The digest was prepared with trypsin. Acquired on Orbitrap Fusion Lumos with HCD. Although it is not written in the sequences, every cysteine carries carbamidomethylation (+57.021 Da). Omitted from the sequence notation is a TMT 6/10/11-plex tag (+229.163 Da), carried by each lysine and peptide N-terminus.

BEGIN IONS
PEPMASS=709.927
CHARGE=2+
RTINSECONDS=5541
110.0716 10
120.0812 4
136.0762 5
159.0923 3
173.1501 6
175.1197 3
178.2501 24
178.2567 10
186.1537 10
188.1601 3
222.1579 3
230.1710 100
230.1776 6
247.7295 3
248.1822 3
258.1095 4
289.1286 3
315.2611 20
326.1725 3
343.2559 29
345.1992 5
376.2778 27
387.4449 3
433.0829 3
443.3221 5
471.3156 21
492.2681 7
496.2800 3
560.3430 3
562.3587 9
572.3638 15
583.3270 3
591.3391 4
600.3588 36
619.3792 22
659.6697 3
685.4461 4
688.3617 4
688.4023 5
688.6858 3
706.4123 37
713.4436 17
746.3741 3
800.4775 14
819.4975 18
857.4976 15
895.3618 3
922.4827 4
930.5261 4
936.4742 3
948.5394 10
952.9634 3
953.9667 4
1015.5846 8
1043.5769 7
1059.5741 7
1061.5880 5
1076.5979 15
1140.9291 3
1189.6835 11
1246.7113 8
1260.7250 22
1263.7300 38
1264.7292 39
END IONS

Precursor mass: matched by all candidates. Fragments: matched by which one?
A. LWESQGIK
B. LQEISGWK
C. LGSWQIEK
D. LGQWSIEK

Pick B, LQEISGWK. For the b and y ions, the match counts are 4 for A, 14 for B, 4 for C and 4 for D.

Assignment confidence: 99%
Annotated peaks: {"y1+": 376.2778, "y2+": 562.3587, "y3+": 619.3792, "y4+": 706.4123, "y5+": 819.4975, "y6+": 948.5394, "y7+": 1076.5979, "b1+": 343.2559, "b2+": 471.3156, "b3+": 600.3588, "b4+": 713.4436, "b5+": 800.4775, "b6+": 857.4976, "b7+": 1043.5769, "y4-H2O+": 688.4023, "y4-NH3++": 345.1992, "y6-H2O+": 930.5261, "y7-NH3+": 1059.5741, "b3-NH3+": 583.3270, "a1+": 315.2611, "a2+": 443.3221, "a3+": 572.3638, "a4+": 685.4461, "a7+": 1015.5846, "QE internal": 258.1095, "immonium W": 159.0923, "whole tag": 230.1710}